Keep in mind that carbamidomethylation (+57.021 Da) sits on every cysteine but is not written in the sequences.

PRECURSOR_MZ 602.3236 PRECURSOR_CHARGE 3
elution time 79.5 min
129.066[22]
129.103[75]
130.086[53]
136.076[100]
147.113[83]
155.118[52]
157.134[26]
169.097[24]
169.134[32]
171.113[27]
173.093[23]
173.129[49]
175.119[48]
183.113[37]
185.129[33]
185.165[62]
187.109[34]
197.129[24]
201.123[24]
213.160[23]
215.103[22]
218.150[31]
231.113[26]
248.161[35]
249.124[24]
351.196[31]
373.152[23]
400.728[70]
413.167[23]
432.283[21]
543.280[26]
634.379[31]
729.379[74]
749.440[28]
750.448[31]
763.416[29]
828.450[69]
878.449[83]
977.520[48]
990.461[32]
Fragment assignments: 147.113 [y1+], 248.161 [y2+], 432.283 [y4+], 634.379 [y6+], 763.416 [y7+], 878.449 [y8+], 977.520 [y9+], 129.103 [b2++], 729.379 [b6+], 828.450 [b7+], 130.086 [y1-NH3+]
Call: KKEDDLVVDETTALTK, 0.99
Modifications: none
Elemental formula: C77H133N19O30
Matched intensity: 37%
Cleavages seen: 9 of 15
From protein: Zinc transporter ZIP3 (zipt-2.4, P91348)
Location: 165-180
Precursor neutral mass: 1803.949 Da

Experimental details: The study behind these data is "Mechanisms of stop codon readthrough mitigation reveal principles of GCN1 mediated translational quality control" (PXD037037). Organisms in this study: Caenorhabditis elegans and Homo sapiens. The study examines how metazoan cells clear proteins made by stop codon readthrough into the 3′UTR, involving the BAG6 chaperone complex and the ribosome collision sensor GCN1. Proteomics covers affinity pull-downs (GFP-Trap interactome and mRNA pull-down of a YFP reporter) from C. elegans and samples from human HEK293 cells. Proteolysis was carried out with trypsin. Instrument used: Q Exactive HF. Fragmentation used: HCD.